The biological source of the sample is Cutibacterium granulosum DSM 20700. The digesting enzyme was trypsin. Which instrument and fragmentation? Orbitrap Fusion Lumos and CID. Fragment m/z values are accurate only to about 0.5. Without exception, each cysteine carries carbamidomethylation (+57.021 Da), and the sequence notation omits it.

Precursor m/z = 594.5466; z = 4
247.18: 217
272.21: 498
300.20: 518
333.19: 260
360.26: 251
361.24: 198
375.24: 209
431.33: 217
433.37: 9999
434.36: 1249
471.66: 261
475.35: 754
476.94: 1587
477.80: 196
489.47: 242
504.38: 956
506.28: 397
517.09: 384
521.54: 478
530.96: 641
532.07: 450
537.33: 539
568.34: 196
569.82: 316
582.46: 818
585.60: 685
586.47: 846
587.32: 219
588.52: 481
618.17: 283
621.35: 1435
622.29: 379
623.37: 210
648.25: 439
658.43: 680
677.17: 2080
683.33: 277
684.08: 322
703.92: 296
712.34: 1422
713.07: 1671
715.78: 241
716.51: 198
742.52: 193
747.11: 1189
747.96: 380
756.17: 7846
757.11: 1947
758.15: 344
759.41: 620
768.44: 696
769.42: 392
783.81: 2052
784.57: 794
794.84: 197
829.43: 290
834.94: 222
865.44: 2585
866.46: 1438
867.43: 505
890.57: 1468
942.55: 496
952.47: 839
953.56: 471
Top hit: VLHEKYPELNEASPFDMIDK (confident)
Modifications: none; Formula: C107H163N25O34S; Calculated monoisotopic mass: 2374.1515 Da; Mass error: +2.4 ppm; Share of listed intensity explained: 58%; Backbone bonds with an ion: 7 of 19; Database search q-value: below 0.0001; Precursor neutral mass: 2374.157 Da; Order taken from the database: V1-E11, I18-K20
Assignments: 375.24 -> y3; 433.37 -> y7++; 476.94 -> y8++; 504.38 -> b13+++; 506.28 -> y4; 621.35 -> y5; 622.29 -> y5 isotope; 677.17 -> b11++; 712.34 -> b12++; 747.11 -> b13-H2O++; 756.17 -> b13++; 768.44 -> y6; 769.42 -> y6 isotope; 865.44 -> y7; 866.46 -> y7 isotope; 952.47 -> y8; 953.56 -> y8 isotope